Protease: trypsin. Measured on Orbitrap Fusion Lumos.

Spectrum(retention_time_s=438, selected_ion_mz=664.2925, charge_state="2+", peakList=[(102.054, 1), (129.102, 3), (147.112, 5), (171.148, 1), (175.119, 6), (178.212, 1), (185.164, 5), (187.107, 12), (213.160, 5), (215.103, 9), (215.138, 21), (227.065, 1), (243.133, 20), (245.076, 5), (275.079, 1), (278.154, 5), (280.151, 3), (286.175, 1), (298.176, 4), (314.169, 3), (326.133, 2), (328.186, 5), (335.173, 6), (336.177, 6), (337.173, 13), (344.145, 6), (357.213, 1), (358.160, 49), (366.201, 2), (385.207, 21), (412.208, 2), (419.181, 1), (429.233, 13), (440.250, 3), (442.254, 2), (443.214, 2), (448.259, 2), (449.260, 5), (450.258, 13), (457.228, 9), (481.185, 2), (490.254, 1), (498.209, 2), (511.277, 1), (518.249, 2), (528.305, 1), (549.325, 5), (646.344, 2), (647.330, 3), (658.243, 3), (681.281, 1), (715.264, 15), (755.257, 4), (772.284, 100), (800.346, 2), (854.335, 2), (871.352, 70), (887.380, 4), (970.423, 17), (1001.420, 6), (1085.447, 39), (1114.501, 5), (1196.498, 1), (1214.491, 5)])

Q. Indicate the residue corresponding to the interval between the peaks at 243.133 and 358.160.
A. Between the peaks lies a gap of 115.027, matching aspartate (D), for which the residue mass is 115.027.

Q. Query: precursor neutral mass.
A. Computed: 1326.570 Da. Method: (m/z − 1.00728) × 2.

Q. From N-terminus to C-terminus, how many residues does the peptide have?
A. 11 amino acid residues.

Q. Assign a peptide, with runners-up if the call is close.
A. LEDVVGGC[+57.0215]C[+57.0215]YR - near certain

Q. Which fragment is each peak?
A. 175.119 -> y1, 498.209 -> y3, 658.243 -> y4, 715.264 -> y5, 772.284 -> y6, 871.352 -> y7, 970.423 -> y8, 1085.447 -> y9, 1214.491 -> y10, 243.133 -> b2, 358.160 -> b3, 457.228 -> b4, 481.185 -> y3-NH3, 755.257 -> y6-NH3, 215.138 -> a2, 429.233 -> a4, 187.107 -> int(DV-CO), 215.103 -> int(DV), 227.065 -> int(ED-H2O), 245.076 -> int(ED), 275.079 -> int(GGC[+57.0215]), 314.169 -> int(DVV), 326.133 -> int(EDV-H2O), 344.145 -> int(EDV), 443.214 -> int(EDVV), 102.054 -> imm(E)